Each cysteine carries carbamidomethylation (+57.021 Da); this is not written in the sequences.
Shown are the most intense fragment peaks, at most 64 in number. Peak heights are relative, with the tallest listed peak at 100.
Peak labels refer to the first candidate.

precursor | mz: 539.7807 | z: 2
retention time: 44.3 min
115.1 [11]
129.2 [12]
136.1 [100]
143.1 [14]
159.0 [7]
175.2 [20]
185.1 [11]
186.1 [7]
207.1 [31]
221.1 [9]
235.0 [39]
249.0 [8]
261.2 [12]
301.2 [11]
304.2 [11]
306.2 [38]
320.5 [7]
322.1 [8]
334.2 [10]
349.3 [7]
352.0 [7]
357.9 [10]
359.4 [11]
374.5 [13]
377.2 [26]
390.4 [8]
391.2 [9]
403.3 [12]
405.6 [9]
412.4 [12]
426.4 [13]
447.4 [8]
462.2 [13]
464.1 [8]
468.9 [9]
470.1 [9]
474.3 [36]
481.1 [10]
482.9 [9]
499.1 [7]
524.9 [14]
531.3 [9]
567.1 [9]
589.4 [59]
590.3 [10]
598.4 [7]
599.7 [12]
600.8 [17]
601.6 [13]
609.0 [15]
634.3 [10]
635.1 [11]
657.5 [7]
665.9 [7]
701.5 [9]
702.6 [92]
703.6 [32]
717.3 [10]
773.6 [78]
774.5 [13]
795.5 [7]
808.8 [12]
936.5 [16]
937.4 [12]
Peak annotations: 175.2 = y(1), 304.2 = y(2), 403.3 = y(3), 474.3 = y(4), 589.4 = y(5), 702.6 = y(6), 773.6 = y(7), 936.5 = y(8), 468.9 = y(8)²⁺, 143.1 = b(2), 306.2 = b(3), 377.2 = b(4), 115.1 = a(2), 349.3 = a(4), 136.1 = imm Y, 590.3 = y(5) isotope, 703.6 = y(6) isotope, 774.5 = y(7) isotope, 937.4 = y(8) isotope
Proposed sequence: AAYALDAVER
Estimated probability: 0.99
Alternative assignments: n/a
Monoisotopic mass: 1077.5455 Da | Mass error: +1.3 ppm | Explained intensity: 55% | Precursor neutral mass: 1077.547 Da | Residues the ladder does not order: none

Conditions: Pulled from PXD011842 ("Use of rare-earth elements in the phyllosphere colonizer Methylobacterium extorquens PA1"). Sample from Methylorubrum extorquens PA1. Recorded for this sample: strain: PA1; material: bacterial cells. The sample was digested using trypsin. Fragmentation by HCD; spectra measured on Orbitrap Fusion. The fragment scans are low resolution (about ±0.5 m/z).